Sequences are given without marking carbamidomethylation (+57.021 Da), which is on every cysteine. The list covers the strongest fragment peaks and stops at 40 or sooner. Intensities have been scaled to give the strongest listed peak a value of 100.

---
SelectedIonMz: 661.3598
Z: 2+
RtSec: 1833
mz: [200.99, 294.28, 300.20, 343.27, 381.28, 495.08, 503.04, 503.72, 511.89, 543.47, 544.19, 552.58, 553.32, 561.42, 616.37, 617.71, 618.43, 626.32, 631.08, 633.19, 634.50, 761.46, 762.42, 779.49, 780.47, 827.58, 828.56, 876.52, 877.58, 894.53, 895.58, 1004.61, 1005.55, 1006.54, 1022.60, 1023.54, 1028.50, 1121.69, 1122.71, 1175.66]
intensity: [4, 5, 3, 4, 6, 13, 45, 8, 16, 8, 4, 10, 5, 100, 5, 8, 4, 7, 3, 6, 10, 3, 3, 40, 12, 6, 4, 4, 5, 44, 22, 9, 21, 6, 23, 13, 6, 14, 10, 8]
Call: SLVQDKGVNSFK - 0.99
Bonds covered: 8 of 11 | Protein: Dihydropyrimidinase (DPYS, A0A8V0YK52) | Protein's organism: Gallus gallus
Explained peaks: 294.28 y2, 300.20 b3, 381.28 y3, 503.04 y9-H2O²⁺, 511.89 y9²⁺, 543.47 b5, 552.58 y10-H2O²⁺, 561.42 y10²⁺, 761.46 y7-H2O, 779.49 y7, 780.47 y7 isotope, 827.58 b8, 876.52 y8-H2O, 877.58 y8-NH3, 894.53 y8, 895.58 y8 isotope, 1004.61 y9-H2O, 1005.55 y9-NH3, 1006.54 y9-NH3 isotope, 1022.60 y9, 1023.54 y9 isotope, 1028.50 b10, 1121.69 y10, 1122.71 y10 isotope, 1175.66 b11

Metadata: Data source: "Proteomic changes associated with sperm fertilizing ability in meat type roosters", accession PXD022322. The origin of the sample is Gallus gallus. Sample conditions: material: spermatozoa. Proteins were subjected to digestion with trypsin. Acquisition instrument: LTQ Orbitrap Velos. MS2 resolution: low (0.5 m/z tolerance).